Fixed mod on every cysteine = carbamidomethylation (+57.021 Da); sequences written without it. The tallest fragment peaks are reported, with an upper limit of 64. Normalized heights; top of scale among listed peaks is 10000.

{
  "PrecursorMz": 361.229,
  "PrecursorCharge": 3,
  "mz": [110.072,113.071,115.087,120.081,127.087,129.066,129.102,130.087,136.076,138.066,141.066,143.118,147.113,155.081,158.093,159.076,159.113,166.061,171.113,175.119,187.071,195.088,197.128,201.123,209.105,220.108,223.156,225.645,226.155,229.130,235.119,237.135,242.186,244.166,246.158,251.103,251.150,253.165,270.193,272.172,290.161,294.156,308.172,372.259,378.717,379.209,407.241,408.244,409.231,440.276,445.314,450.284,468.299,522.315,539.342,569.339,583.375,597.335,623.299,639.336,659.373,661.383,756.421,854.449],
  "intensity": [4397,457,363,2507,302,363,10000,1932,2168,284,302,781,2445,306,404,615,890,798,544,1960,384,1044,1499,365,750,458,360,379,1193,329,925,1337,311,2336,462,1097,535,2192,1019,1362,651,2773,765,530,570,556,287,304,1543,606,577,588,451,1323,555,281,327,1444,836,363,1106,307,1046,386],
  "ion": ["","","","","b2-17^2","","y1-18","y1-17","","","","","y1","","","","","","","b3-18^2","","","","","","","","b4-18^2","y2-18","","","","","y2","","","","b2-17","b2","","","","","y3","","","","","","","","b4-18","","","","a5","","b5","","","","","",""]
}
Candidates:
1. LRPTELKPK (0.99)
Mods: none
Theoretical neutral mass: 1080.6655 Da
Explained intensity: 39%
Bond coverage: 5 of 8
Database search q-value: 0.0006
Source protein: inorganic diphosphatase (LOC100829807, I1IET3)
Location: 49-57
Measured neutral mass: 1080.665 Da

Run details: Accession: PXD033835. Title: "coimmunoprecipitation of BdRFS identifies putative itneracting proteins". Source species: Brachypodium distachyon. The sample: material: leaf; health: healthy; extract: co-immunoprecipitation eluate, in-gel trypsin digest. The enzyme used for digestion was trypsin. Instrument for these spectra: Q Exactive HF. Fragment m/z values are singly charged equivalents where a charge could be assigned, and as recorded otherwise.